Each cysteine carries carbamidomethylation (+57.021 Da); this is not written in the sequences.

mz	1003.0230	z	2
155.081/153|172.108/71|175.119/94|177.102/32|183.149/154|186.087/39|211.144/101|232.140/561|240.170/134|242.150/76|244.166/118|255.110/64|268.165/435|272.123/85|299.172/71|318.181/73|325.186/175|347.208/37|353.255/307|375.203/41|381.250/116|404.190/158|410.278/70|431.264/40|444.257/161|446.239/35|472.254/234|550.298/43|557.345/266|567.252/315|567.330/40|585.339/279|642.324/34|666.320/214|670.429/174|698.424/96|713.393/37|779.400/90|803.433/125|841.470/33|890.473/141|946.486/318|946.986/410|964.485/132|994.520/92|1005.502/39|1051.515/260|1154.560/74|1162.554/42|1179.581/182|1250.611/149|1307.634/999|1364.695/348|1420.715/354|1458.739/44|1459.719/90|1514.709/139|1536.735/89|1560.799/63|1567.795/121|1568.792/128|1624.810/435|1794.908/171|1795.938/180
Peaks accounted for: internal-PG at 155.081; y1 at 175.119; a2 at 183.149; internal-GQ at 186.087; b2 at 211.144; y2 at 232.140; a3 at 240.170; internal-QI at 242.150; b3 at 268.165; internal-GQI at 299.172; internal-IGF at 318.181; internal-PGIG at 325.186; a4 at 353.255; internal-GIGF at 375.203; b4 at 381.250; y4 at 404.190; internal-IGFI at 431.264; internal-PGIGF at 472.254; a6 at 557.345; y5 at 567.252; b6-H2O at 567.330; b6 at 585.339; y6 at 666.320; a7 at 670.429; b7 at 698.424; y7 at 779.400; y19++ at 946.486; y19++ isotope at 946.986; y9 at 964.485; parent-NH3++ at 994.520; y10 at 1051.515; y11-NH3 at 1162.554; y11 at 1179.581; y12 at 1250.611; y13 at 1307.634; y14 at 1420.715; y15 at 1567.795; y15 isotope at 1568.792; y16 at 1624.810; y18 at 1794.908
ID: LPGIGFIGAQSGQIVYGDGR
Posterior probability: 90%
PTMs: none
Calculated mass: 2004.0429 Da
Intensity explained: 79%
Cleavages seen: 17 of 19
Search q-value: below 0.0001
Organism: Caulobacter vibrioides
Observed mass: 2004.031 Da
Order taken from the database: G12-Q13, G17-D18
Probable co-eluting peptide: AAEAQGDPIAAQAFYAEGAR, charge 2, m/z 1003.98; its peaks: b3 at 272.123; y11 at 1154.560; y13 at 1364.695; y15 at 1536.735

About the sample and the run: The sample was obtained from Caulobacter vibrioides. Recorded for this sample: strain: NA1000 derivative; material: cells; extract: anti-FLAG co-immunoprecipitation after formaldehyde crosslinking. The digestion used trypsin. Instrument: Q Exactive Plus (fragmentation by HCD).